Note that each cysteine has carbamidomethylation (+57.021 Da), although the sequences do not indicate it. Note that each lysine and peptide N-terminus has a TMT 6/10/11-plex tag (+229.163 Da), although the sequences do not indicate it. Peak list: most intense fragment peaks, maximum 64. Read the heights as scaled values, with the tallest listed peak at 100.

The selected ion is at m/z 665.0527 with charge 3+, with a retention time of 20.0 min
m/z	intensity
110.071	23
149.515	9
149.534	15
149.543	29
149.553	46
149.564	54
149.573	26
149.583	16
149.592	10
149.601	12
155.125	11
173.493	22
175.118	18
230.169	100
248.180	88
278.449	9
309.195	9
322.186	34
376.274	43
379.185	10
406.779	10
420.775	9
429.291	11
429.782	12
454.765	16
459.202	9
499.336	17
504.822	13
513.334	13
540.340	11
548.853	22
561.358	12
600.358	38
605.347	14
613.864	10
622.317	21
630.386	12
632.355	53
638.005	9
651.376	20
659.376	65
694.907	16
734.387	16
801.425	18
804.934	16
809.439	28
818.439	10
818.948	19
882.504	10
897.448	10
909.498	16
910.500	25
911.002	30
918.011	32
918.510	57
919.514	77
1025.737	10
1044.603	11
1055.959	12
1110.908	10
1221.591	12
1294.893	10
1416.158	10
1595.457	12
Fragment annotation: 376.274 y1 +K, 605.347 y3 +ND, 734.387 y4 +E, 897.448 y5 +Y, 429.291 b3(2+) +RKN, 513.334 b5(2+) +PA, 548.853 b6(2+) +A, 630.386 b7(2+) +Y, 694.907 b8(2+) +E, 809.439 b10(2+) +ND, 420.775 b3-NH3(2+), 504.822 b5-NH3(2+), 540.340 b6-NH3(2+), 659.376 precursor-NH3(3+), 230.169 whole tag
Candidates, best first:
1. RKNPAAYENDK [99%]
PTMs: only the fixed ones
Share of listed intensity explained: 27%
Bonds covered: 6 of 10
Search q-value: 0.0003
Source protein: Cytochrome b-c1 complex subunit 8 (UQCRQ, A0A8D0SHY6)
Location: 72-82
Measured neutral mass: 1992.136 Da

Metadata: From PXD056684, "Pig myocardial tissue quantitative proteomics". The sample material stems from Sus scrofa domesticus. Recorded for this sample: strain: Large White; material: myocardial tissue. The enzyme used for digestion was trypsin. Mass spectrometer: Orbitrap Fusion. Fragmentation method: HCD.